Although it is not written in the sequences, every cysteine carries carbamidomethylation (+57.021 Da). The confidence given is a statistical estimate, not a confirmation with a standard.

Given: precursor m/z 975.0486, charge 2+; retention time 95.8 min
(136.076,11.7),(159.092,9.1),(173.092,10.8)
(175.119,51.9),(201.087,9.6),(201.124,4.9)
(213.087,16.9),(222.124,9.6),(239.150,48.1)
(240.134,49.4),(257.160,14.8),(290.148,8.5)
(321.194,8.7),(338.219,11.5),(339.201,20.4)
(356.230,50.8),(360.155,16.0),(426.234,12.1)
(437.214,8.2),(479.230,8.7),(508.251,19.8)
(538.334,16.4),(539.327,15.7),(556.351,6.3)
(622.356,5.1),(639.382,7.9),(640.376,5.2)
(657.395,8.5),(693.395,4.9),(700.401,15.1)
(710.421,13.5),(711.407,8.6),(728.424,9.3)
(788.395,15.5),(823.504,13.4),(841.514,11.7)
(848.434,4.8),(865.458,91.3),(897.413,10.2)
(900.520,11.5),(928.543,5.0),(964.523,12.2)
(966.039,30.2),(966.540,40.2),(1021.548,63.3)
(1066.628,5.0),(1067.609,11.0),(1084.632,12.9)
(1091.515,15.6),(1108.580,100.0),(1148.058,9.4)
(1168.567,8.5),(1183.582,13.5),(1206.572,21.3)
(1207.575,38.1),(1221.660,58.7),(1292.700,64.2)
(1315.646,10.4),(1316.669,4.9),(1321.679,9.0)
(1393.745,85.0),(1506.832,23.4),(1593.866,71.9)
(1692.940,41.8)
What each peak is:
1108.580 y10
865.458 y7
1393.745 y13
1593.866 y15
1292.700 y12
1021.548 y9
1221.660 y11
175.119 y1
356.230 b3
240.134 b2-NH3
239.150 b2-H2O
1692.940 y16
966.540 precursor-NH3(2+)
966.039 precursor-H2O(2+)
1506.832 y14
339.201 b3-NH3
508.251 y4
538.334 b5-H2O
257.160 b2
710.421 b7-H2O
823.504 b8-H2O
1084.632 b11
964.523 y8
426.234 b4-NH3
841.514 b8
338.219 b3-H2O
1067.609 b11-NH3
173.092 internal-TA
728.424 b7
711.407 b7-NH3
290.148 y2
657.395 b6
437.214 y3
639.382 b6-H2O
556.351 b5
1066.628 b11-H2O
928.543 b9
201.124 internal-SL
848.434 y7-NH3
Assignment: QKVSLTALSGVPFIAFDR
How sure: secure
Competing matches: none in contention
Mods: none; Chemical formula: C90H145N23O25; Theoretical neutral mass: 1948.0782 Da; Precursor mass error: +2.3 ppm; Matched intensity: 79%; Cleavages seen: 14 of 17; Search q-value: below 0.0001; Precursor neutral mass: 1948.083 Da

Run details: The origin of the sample is Myxococcus xanthus DK 1622. Sample details: strain: DK1622 derivative. The protease used was trypsin. Which instrument? Q Exactive.